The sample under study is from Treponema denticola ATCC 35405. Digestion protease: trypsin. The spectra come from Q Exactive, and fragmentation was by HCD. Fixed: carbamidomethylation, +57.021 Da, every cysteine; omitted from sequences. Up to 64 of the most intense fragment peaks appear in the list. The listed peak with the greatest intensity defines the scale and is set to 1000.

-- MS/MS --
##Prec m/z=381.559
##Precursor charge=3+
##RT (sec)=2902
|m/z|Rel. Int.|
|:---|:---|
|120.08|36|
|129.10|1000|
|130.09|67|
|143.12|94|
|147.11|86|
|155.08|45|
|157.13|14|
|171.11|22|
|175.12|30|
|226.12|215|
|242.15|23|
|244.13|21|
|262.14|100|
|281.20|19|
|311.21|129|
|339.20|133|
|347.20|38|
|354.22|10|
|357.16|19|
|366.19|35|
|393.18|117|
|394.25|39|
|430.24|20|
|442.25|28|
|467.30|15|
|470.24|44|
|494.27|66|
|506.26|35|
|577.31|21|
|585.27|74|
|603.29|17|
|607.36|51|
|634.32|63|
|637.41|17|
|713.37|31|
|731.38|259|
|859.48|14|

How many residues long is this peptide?
11 residues long.

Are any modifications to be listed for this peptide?
No modifications to list.

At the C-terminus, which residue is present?
It is lysine (K).

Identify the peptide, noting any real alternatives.
IGLKPGAIMDK - 99%

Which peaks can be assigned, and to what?
147.11  y1
262.14  y2
393.18  y3
506.26  y4
577.31  y5
634.32  y6
731.38  y7
366.19  y7^2+
859.48  y8
430.24  y8^2+
171.11  b2
637.41  b7
129.10  y1-H2O
130.09  y1-NH3
244.13  y2-H2O
713.37  y7-H2O
143.12  a2
226.12  int(PGA)
242.15  int(GAI)
339.20  int(PGAI)
354.22  int(KPGA)
470.24  int(PGAIM)
585.27  int(PGAIMD)

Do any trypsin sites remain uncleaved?
No missed sites.

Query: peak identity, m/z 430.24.
m/z: 430.24 | Ion: y8^2+ | Description: the last 8 residues (KPGAIMDK), charge 2+